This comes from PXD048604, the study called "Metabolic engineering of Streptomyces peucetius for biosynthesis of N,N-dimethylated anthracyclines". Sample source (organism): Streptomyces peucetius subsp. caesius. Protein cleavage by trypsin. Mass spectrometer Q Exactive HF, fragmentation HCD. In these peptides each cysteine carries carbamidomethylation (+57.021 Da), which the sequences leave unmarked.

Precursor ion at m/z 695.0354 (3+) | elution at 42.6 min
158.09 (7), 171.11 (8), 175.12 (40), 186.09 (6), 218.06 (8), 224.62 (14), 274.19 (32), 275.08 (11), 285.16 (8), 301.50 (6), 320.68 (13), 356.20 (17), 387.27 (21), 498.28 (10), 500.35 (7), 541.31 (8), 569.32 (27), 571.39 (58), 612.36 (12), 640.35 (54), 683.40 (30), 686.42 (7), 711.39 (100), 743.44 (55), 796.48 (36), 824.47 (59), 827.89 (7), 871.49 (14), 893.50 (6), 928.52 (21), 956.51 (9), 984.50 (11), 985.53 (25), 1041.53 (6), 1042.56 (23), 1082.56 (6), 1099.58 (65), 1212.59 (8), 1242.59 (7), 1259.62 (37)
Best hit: RGGGIGAAALCGGGGQGDALIVR
Estimated confidence: 0.99
Not ruled out: none found
Modified residues: only the fixed ones
Chemical formula: C85H147N31O28S
Monoisotopic mass: 2082.0753 Da
Precursor mass error: +4.4 ppm
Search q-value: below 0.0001
Order not fixed by the main ion series: R1-G6
Ions assigned: y1-NH3 = 158.09, internal GI = 171.11, y1 = 175.12, internal GQ = 186.09, internal CG = 218.06, y2 = 274.19, internal CGG = 275.08, b7²⁺ = 285.16, b8²⁺ = 320.68, b9²⁺ = 356.20, y3 = 387.27, b6 = 498.28, y4 = 500.35, b7 = 569.32, y5 = 571.39, a8 = 612.36, b8 = 640.35, a9 = 683.40, y6 = 686.42, b9 = 711.39, y7 = 743.44, a10 = 796.48, b10 = 824.47, y8 = 871.49, y9 = 928.52, a11 = 956.51, b11 = 984.50, y10 = 985.53, b12 = 1041.53, y11 = 1042.56, y12-NH3 = 1082.56, y12 = 1099.58, b15 = 1212.59, y13-NH3 = 1242.59, y13 = 1259.62